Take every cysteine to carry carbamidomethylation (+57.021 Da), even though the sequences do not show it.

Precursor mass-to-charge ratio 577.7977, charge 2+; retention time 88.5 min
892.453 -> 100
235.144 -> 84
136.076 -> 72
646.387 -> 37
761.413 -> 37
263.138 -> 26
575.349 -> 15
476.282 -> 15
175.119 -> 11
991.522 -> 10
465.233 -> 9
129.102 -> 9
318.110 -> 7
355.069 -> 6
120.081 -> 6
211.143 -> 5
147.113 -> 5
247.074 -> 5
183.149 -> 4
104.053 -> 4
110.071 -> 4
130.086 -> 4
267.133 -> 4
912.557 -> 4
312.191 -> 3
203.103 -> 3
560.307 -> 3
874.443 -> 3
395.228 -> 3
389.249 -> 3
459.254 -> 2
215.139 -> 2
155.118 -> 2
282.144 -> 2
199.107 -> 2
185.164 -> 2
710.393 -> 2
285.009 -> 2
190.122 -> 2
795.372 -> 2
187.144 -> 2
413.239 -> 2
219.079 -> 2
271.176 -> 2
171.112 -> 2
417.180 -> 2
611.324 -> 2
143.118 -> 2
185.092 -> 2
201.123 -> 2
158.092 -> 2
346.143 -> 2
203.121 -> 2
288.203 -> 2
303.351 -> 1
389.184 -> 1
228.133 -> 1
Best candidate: YVMDAVSTIR
Confidence: very high, 99%
Modifications: none
Theoretical neutral mass: 1153.5801 Da
Backbone bonds with an ion: 9 of 9
Measured neutral mass: 1153.581 Da
Fragment ions:
m/z 892.453: y8
m/z 235.144: a2
m/z 136.076: imm Y
m/z 646.387: y6
m/z 761.413: y7
m/z 263.138: b2
m/z 575.349: y5
m/z 476.282: y4
m/z 175.119: y1
m/z 991.522: y9
m/z 318.110: MDA internal
m/z 247.074: MD internal
m/z 104.053: imm M
m/z 874.443: y8-H2O
m/z 389.249: y3
m/z 459.254: y4-NH3
m/z 215.139: TI internal
m/z 187.144: TI-CO internal
m/z 219.079: MD-CO internal
m/z 271.176: y2-NH3
m/z 171.112: AV internal
m/z 417.180: VMDA internal
m/z 143.118: AV-CO internal
m/z 158.092: y1-NH3
m/z 346.143: VMD internal
m/z 288.203: y2

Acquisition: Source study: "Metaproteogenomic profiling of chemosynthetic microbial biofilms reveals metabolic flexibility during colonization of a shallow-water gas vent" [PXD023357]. Sample conditions: organism: microbial mat metagenome (Epsilon- and Gammaproteobacteria); material: filamentous microbial biofilm; setting: shallow-water marine gas vent, about 3 m depth; extract: total protein, Laemmli buffer and urea, in-gel trypsin digest; method: label-free nanoLC-MS/MS, C18, Q Exactive HF, data-dependent acquisition. Enzyme: trypsin.